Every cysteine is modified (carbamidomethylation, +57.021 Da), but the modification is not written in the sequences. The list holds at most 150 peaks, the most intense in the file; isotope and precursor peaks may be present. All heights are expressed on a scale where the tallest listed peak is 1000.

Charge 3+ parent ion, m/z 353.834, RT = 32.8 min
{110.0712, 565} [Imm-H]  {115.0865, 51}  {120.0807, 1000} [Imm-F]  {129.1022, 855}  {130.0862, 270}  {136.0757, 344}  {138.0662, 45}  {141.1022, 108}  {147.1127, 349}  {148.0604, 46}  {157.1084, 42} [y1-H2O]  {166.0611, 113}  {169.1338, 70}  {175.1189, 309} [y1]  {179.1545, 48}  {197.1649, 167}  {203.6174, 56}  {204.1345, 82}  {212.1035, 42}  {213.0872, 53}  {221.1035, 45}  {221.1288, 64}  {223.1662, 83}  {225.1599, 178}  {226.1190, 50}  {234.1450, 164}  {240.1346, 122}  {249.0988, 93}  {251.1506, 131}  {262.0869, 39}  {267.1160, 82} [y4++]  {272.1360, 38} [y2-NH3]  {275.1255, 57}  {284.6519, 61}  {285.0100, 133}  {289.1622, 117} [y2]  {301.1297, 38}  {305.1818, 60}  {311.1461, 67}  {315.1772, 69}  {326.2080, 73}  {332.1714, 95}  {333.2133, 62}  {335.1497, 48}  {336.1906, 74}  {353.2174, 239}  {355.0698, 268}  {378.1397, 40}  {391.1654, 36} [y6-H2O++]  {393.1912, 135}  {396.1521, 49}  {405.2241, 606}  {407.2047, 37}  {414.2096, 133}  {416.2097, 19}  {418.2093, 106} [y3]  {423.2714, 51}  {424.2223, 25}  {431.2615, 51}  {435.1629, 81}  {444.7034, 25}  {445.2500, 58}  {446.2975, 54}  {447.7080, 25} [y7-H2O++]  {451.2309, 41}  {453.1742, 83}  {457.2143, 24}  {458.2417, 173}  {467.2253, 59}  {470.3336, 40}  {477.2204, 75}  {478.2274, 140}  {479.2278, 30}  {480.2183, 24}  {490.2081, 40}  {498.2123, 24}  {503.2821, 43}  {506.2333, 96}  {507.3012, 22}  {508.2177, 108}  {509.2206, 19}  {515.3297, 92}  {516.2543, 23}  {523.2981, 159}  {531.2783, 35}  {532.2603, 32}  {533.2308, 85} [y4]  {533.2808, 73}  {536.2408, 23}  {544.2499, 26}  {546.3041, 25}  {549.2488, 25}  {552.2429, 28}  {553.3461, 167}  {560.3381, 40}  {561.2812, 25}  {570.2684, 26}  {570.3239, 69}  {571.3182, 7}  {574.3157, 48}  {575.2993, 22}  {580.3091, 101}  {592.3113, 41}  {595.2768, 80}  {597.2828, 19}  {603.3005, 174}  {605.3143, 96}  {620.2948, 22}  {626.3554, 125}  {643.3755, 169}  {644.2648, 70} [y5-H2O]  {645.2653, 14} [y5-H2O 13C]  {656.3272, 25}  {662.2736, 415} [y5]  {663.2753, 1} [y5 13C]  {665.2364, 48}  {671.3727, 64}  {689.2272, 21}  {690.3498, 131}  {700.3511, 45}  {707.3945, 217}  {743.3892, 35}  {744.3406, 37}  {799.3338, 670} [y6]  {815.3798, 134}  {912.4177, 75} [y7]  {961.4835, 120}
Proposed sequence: FIHEDENR
Certainty: confident
Modifications: none; Elemental formula: C45H66N14O16; Calculated mass: 1058.4781 Da; Cleavages seen: 7 of 7; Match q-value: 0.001; Neutral mass: 1058.480 Da; Residues whose order the peaks leave open: none

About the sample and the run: For digestion, trypsin was used. Spectra were acquired on Orbitrap Exploris 480.